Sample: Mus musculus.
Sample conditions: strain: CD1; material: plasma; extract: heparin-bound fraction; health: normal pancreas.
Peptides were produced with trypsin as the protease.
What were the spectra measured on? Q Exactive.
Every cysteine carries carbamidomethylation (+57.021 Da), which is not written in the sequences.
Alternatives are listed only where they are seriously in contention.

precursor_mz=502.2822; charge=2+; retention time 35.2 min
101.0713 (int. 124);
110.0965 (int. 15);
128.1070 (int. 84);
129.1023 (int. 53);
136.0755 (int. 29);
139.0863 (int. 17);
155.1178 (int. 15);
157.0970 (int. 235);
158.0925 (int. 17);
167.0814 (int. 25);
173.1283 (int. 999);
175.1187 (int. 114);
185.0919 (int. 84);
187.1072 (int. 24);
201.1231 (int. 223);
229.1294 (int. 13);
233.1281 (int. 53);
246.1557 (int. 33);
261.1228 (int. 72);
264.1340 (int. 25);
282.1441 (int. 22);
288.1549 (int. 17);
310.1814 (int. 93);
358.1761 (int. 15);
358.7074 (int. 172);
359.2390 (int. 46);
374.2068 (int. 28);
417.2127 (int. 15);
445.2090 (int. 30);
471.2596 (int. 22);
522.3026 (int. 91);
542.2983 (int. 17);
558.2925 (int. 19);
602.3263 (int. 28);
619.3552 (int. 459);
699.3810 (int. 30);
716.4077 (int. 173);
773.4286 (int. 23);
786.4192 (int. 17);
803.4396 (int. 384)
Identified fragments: y1 175.1187 | y2 246.1557 | y3 359.2390 | y4 522.3026 | y5 619.3552 | y5++ 310.1814 | y6 716.4077 | y6++ 358.7074 | y7 803.4396 | b2 201.1231 | b3 288.1549 | y1-NH3 158.0925 | y2-NH3 229.1294 | y5-NH3 602.3263 | y6-NH3 699.3810 | y7-NH3 786.4192 | a2 173.1283 | int(SP-CO) 157.0970 | int(SP-H2O) 167.0814 | int(SP) 185.0919 | int(VS) 187.1072 | int(PY-CO) 233.1281 | int(PY) 261.1228 | int(SPP-H2O) 264.1340 | int(SPP) 282.1441 | int(PPY) 358.1761 | int(PYI) 374.2068 | int(SPPY) 445.2090 | int(PPYI) 471.2596 | int(PPYIA) 542.2983 | immonium Y 136.0755
Candidates:
  TVSPPYIAR	secure
Mods: none | Molecular formula: C46H74N12O13 | Calculated mass: 1002.5498 Da | Cleavages seen: 7 of 8 | Protein: Kininogen-1 (Kng1, O08677) | Residues: 400-408 | Taxon: Mus musculus | Measured neutral mass: 1002.550 Da | Stretches of unproven order: T1-V2